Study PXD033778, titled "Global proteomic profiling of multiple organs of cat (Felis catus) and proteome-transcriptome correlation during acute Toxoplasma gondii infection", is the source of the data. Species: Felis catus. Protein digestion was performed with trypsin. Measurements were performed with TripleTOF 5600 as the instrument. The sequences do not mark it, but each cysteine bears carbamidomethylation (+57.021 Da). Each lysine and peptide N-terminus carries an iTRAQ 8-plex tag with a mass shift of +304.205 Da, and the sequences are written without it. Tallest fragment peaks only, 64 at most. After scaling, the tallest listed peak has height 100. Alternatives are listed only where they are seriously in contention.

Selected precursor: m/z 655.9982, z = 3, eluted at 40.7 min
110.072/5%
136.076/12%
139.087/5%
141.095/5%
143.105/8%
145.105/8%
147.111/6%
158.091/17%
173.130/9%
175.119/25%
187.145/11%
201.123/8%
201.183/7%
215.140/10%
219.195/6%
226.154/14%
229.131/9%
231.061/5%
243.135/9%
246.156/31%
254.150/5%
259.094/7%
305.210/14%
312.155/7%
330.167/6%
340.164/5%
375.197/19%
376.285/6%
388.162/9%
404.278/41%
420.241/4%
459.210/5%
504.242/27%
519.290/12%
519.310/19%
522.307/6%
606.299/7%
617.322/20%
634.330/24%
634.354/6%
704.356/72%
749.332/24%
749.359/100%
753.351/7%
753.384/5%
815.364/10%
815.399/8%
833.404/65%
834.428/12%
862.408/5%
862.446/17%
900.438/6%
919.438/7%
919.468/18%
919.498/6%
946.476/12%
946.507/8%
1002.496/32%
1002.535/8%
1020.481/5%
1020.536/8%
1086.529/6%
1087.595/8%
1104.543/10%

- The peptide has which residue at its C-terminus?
  Arginine, i.e. R.

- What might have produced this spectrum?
  VDDDLGTIESLEEAR
Match confidence: 0.99
Alternative assignments: -

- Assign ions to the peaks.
  175.12 y1; 246.16 y2; 375.20 y3; 504.24 y4; 617.32 y5; 704.36 y6; 833.40 y7; 946.48 y8; 1104.54 y10; 404.28 b1; 519.31 b2; 634.33 b3; 749.36 b4; 862.45 b5; 919.47 b6; 158.09 y1-NH3; 229.13 y2-NH3; 815.40 y7-H2O; 1086.53 y10-H2O; 1002.50 b7-H2O; 376.29 a1; 173.13 SL-CO internal; 187.15 TI-CO internal; 201.12 SL internal; 215.14 TI internal; 231.06 DD internal; 243.14 IE internal; 259.09 EE internal; 312.16 IES-H2O internal; 330.17 IES internal; 459.21 ESLE internal; 305.21 tag ion